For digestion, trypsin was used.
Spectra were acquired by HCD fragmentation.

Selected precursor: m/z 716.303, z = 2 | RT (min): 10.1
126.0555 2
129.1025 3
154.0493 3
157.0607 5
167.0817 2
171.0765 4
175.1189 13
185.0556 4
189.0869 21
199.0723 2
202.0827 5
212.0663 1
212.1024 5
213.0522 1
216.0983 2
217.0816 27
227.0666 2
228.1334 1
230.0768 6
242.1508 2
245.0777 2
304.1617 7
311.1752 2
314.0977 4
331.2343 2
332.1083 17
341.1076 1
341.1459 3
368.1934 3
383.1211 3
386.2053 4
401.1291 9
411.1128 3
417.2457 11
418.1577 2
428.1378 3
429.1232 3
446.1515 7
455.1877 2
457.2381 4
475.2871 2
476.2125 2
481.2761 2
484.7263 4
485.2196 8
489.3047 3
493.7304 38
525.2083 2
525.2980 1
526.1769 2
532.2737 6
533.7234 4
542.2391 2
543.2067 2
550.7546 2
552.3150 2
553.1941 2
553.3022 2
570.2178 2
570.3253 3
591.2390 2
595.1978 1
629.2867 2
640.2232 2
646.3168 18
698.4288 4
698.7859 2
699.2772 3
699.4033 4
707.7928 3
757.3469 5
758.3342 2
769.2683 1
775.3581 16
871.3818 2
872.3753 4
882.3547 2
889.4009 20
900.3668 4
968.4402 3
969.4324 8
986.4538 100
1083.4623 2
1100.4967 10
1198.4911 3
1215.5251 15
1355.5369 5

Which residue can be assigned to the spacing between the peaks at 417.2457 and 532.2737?
The residue matching the gap of 115.0280 is aspartate (D), residue mass 115.0269.

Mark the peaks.
y1 = 175.1189; a2 = 189.0869; b2-H2O = 199.0723; int. DN-CO = 202.0827; int. NP = 212.1024; b2 = 217.0816; int. ED-H2O = 227.0666; int. DN = 230.0768; int. ED = 245.0777; y2 = 304.1617; b3-H2O = 314.0977; b3 = 332.1083; int. PNE = 341.1459; y3 = 417.2457; a4 = 418.1577; b4-H2O = 428.1378; b4-NH3 = 429.1232; b4 = 446.1515; int. NPNE = 455.1877; y8-H2O 2+ = 484.7263; y8-NH3 2+ = 485.2196; y8 2+ = 493.7304; b5-NH3 = 526.1769; y4 = 532.2737; y9-NH3 2+ = 542.2391; b5 = 543.2067; y9 2+ = 550.7546; int. PNEND = 570.2178; y5-NH3 = 629.2867; b6-NH3 = 640.2232; y5 = 646.3168; parent-NH3 2+ = 707.7928; y6-H2O = 757.3469; y6-NH3 = 758.3342; b7-NH3 = 769.2683; y6 = 775.3581; y7-NH3 = 872.3753; y7 = 889.4009; y8-H2O = 968.4402; y8-NH3 = 969.4324; y8 = 986.4538; y9-NH3 = 1083.4623; y9 = 1100.4967; y10-NH3 = 1198.4911; y10 = 1215.5251

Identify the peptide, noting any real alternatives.
SEDNPNENDLER - 0.99

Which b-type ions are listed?
b2, b3, b4 and b5.

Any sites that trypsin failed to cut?
Count: 0.

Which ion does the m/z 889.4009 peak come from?
At m/z 889.4009 the ion is y7, which denotes the last 7 residues (NENDLER), charge 1+.

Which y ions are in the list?
y1, y2, y3, y4, y5, y6, y7, y8, y9 and y10.